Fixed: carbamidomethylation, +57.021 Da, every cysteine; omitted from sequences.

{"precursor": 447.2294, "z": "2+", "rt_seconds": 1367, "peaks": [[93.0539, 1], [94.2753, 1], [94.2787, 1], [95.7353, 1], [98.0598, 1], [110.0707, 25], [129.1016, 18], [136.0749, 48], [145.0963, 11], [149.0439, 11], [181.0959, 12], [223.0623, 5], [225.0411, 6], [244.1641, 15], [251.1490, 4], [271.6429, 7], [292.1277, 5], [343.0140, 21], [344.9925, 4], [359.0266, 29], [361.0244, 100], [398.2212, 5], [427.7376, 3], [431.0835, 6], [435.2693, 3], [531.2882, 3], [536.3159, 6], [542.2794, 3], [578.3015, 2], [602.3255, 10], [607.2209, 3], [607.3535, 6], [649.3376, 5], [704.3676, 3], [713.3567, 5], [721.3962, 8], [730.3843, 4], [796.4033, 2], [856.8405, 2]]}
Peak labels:
129.1016  y1-H2O
136.0749  imm(Y)
244.1641  y2
292.1277  b2
531.2882  y4
602.3255  y5
713.3567  y6-NH3
730.3843  y6
Possible sequences:
#1 YQAWTPK [firm, 98%]
Modified residues: none | Formula: C43H60N10O11 | Calculated monoisotopic mass: 892.4443 Da | Error: -0.1 ppm | Matched intensity: 27% | Backbone bonds with an ion: 4 of 6 | Protein: Probable malate:quinone oxidoreductase (mqo, A0QVL2) | Taxon: Mycolicibacterium smegmatis | Precursor neutral mass: 892.444 Da | Residues whose order the peaks leave open: W4-T5, P6-K7

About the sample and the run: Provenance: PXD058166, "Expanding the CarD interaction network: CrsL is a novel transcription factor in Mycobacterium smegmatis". Derived from Mycolicibacterium smegmatis. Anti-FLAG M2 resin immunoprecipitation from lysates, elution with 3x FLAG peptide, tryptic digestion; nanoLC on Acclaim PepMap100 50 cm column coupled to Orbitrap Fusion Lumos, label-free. Sample conditions: material: cells; genotype: ApeB-FLAG; treatment: anhydrotetracycline induction; dose: 10 ng/mL anhydrotetracycline; time: stationary phase (24 h); medium: Middlebrook 7H9 with 0.2% glycerol and 0.05% Tween 80; extract: anti-FLAG immunoprecipitation eluate. Digestion enzyme: trypsin. Acquired on Orbitrap Fusion Lumos with HCD.